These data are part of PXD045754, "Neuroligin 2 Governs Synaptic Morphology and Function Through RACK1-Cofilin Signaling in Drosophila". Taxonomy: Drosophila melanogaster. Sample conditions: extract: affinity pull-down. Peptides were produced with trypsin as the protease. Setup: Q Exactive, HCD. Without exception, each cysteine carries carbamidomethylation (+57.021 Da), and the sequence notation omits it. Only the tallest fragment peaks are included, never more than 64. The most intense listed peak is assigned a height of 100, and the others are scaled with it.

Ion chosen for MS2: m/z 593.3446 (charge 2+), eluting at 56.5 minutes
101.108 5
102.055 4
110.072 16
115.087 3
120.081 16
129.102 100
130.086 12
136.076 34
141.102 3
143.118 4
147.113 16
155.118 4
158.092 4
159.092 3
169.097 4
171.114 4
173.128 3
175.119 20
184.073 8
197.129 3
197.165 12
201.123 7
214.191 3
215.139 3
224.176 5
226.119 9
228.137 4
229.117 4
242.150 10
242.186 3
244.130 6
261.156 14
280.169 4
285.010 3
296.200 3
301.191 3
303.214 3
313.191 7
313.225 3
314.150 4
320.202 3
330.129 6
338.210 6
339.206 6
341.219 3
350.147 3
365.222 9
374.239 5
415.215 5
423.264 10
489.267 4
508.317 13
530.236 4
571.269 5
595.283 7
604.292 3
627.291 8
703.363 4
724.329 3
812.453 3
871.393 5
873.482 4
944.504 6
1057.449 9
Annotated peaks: a1 = 101.11, y1-H2O = 129.10, y1-NH3 = 130.09, y1 = 147.11, a2 = 214.19, b2-H2O = 224.18, b2 = 242.19, y2-NH3 = 244.13, y2 = 261.16, b3-NH3 = 296.20, b3 = 313.23, y3 = 374.24, y4 = 489.27, y5 = 604.29, y6 = 703.36, b8 = 812.45, y9 = 944.50
Candidate: KIAGIVDDINK (almost certain, 99%)
Modified residues: none
Formula: C52H92N14O17
Theoretical neutral mass: 1184.6765 Da
Bonds covered: 8 of 10
Source protein: Apolipophorins (apolpp, Q9V496)
Position in protein: 2504-2514
Organism: Drosophila melanogaster
Neutral mass: 1184.675 Da
Order not shown by the fragments: K1-I2, G4-I5